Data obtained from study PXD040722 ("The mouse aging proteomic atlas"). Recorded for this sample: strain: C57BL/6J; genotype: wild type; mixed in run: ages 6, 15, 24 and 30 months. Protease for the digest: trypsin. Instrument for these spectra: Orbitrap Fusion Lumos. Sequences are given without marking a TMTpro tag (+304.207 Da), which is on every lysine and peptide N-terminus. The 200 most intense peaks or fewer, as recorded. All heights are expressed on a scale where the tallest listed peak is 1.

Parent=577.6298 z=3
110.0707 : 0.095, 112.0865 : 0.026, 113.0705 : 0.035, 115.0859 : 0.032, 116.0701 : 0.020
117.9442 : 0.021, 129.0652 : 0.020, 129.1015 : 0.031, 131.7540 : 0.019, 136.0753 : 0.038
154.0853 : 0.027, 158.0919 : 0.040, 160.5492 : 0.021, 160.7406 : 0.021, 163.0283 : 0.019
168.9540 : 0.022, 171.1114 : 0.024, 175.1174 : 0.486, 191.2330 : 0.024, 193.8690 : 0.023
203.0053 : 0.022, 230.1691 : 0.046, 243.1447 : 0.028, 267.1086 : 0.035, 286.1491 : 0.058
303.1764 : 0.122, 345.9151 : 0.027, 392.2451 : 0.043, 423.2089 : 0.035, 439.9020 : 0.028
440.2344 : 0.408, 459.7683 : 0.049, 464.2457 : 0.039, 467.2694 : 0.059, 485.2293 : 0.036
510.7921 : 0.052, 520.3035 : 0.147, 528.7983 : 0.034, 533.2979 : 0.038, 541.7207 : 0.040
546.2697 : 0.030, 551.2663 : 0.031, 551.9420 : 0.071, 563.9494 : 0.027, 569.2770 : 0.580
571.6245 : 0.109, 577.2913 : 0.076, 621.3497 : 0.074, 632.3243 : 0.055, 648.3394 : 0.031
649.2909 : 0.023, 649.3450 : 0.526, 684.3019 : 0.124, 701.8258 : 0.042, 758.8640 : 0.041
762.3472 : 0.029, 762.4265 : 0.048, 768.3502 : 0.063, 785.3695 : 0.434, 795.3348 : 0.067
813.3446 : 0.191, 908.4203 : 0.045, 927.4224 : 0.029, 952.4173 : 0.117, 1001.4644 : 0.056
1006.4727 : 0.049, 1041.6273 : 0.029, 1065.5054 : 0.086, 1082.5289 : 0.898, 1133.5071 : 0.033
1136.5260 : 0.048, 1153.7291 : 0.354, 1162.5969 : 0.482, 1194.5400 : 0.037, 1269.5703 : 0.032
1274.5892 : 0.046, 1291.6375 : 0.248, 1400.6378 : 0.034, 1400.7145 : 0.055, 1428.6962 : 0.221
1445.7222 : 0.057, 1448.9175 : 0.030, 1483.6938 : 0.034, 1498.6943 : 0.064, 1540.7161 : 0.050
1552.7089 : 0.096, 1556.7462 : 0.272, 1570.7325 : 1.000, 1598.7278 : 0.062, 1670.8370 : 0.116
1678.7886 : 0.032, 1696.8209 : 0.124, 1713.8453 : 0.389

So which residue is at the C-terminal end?
Arginine (R).

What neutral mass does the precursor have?
It comes to 1729.868 Da, via (m/z − 1.00728) × 3.

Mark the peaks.
y1 175.1174, y2 303.1764, y3 440.2344, y4 569.2770, y5 684.3019, y6 813.3446, y7++ 485.2293, y8 1082.5289, b1 392.2451, b2 520.3035, b3 649.3450, b4 762.4265, b5++ 459.7683, b7 1162.5969, b8 1291.6375, b9 1428.6962, b10 1556.7462, y1-NH3 158.0919, y2-NH3 286.1491, y3-NH3 423.2089, y4-H2O 551.2663, y6-H2O 795.3348, y7-NH3 952.4173, y8-NH3 1065.5054, y9-NH3 1194.5400, b3-NH3 632.3243, a3 621.3497, precursor-H2O+++ 571.6245, internal EH 267.1086, imm. H 110.0707, imm. R-NH3 112.0865

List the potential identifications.
1. SQELREDEHQR (prob. 99%)

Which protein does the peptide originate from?
AFG1-like ATPase (Afg1l, Q3V384), residues 85 to 95 (other genes whose proteins hold it: 1).